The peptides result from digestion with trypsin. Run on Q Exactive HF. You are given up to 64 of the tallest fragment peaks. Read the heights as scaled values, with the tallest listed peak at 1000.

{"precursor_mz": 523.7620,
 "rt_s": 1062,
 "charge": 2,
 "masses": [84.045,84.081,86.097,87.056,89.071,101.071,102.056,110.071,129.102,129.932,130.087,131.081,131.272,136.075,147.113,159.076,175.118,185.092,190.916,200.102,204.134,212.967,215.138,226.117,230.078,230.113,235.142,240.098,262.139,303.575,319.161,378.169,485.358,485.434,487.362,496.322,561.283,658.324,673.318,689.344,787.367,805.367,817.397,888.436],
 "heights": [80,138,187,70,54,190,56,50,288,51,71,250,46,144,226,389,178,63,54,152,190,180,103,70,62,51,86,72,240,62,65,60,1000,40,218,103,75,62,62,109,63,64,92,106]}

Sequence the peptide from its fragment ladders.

The 2+ precursor at m/z 523.7620 corresponds to a neutral mass of 1045.509 Da.

y ladder as read from the C-terminus, with water plus a proton (19.018) as the base:
y1 147.113: +128.095 = K
y2 204.134: +57.021 = G
y3 319.161: +115.027 = D
y5 561.283: +242.122 = tentatively E + L/I, or K + N, order unknown
y6 689.344: +128.061 = Q
y7 817.397: +128.053 = Q
y8 888.436: +71.039 = A
Last y -> MH+ (whole peptide): 158.08 = tentatively A + S, or G + T, order unknown

b ions: N-terminus first, starting mass one proton (1.007):
b2 159.076: +158.069 = tentatively A + S, or G + T, order unknown
b3 230.113: +71.037 = A

Reading, N- to C-terminus: [gap 158.069]AQQ[gap 242.122]DGK (unresolved stretches are given as masses).

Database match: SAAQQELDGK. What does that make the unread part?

- SA: calculated 158.069, observed 158.069
- EL: calculated 242.127, observed 242.122
Total: 1045.504 Da calculated, 1045.509 Da from the precursor.

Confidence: 0.99
Marked peaks: y1 (147.113) | y2 (204.134) | y3 (319.161) | y5 (561.283) | y6 (689.344) | y7 (817.397) | y8 (888.436) | b2 (159.076) | b3 (230.113) | y1-H2O (129.102) | y1-NH3 (130.087) | a2 (131.081) | imm E-H2O (84.045) | imm K-NH3 (84.081) | imm L/I (86.097) | imm Q (101.071) | imm E (102.056)